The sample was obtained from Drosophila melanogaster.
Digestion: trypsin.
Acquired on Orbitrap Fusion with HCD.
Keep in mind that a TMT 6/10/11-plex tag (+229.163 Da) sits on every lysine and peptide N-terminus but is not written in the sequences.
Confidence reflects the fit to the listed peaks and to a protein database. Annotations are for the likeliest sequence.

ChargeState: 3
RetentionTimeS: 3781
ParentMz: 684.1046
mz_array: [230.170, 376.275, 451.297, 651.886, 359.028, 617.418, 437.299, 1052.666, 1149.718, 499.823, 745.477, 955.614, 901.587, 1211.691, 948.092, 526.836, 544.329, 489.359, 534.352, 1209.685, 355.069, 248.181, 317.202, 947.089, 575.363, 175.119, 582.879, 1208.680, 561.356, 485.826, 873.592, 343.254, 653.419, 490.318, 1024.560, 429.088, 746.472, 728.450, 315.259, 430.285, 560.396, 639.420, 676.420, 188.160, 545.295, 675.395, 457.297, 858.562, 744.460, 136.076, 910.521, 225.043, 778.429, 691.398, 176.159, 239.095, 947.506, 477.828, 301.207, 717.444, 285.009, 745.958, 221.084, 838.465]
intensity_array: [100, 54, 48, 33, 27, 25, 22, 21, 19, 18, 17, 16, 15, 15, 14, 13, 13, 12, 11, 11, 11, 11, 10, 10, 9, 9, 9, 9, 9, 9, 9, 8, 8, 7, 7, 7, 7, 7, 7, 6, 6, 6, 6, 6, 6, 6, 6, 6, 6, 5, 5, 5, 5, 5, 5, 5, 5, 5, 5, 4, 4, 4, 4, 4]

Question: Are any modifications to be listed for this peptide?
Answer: Nope.

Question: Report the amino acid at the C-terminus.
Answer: Lysine, symbol K.

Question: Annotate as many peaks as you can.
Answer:
376.275  y1
489.359  y2
560.396  y3
617.418  y4
745.477  y5
858.562  y6
955.614  y7
1052.666  y8
526.836  y8++
1149.718  y9
575.363  y9++
317.202  b1
430.285  b2
544.329  b3
901.587  b4
451.297  b4++
499.823  b5++
653.419  b8++
717.444  b9++
745.958  b10++
728.450  y5-NH3
873.592  a4
230.170  tag ion

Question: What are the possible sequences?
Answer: SINKPPPIQGAIK (99%)